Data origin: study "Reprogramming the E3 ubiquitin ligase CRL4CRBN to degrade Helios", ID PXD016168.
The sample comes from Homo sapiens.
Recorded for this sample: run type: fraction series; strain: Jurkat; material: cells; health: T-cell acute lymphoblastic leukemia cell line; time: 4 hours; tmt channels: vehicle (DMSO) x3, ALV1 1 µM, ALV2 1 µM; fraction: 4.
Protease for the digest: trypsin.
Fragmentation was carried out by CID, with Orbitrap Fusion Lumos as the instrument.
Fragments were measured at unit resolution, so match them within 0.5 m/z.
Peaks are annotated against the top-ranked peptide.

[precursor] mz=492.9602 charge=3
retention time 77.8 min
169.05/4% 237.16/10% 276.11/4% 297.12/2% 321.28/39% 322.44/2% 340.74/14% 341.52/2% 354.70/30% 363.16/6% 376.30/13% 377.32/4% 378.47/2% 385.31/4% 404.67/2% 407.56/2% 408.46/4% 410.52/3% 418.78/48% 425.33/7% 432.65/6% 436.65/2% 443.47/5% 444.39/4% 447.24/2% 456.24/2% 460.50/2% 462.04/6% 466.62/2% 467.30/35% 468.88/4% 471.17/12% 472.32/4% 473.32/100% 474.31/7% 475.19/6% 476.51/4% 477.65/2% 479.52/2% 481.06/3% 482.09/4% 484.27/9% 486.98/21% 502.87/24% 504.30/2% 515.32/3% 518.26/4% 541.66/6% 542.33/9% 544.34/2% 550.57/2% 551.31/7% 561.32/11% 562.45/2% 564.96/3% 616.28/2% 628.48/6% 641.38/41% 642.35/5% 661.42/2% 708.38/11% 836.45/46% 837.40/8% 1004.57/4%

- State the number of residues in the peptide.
  9 amino acid residues.

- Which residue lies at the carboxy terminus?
  That is lysine (K).

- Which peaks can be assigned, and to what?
  376.30	y_1 +K(tmt)
473.32	y_2 +P
237.16	y_2^2
544.34	y_3 +A
641.38	y_4 +P
321.28	y_4^2
385.31	y_5^2 +Q
561.32	b_3 +(tmt)-LM(ox)A
708.38	b_4 +F
354.70	b_4^2
836.45	b_5 +Q
418.78	b_5^2
467.30	b_6^2 +P
1004.57	b_7 +A
502.87	b_7^2
551.31	b_8^2 +P
542.33	b_8-H2O^2
486.98	prec-H2O^3
377.32	y_1 iso1
474.31	y_2 iso1
562.45	b_3 iso1
642.35	y_4 iso1
837.40	b_5 iso1

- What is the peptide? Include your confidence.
  (tmt)-LM(ox)AFQPAPK(tmt) (confidence 99%)

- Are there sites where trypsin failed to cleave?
  No site was missed.

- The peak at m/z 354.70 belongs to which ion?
  The signal at m/z 354.70 corresponds to b_4^2, namely the first 4 residues (LMAF), charge 2+.

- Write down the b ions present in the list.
  b3, b4, b5, b6, b7 and b8.

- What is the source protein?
  Pyrroline-5-carboxylate reductase 2 (PYCR2, Q96C36), residues 108 to 116.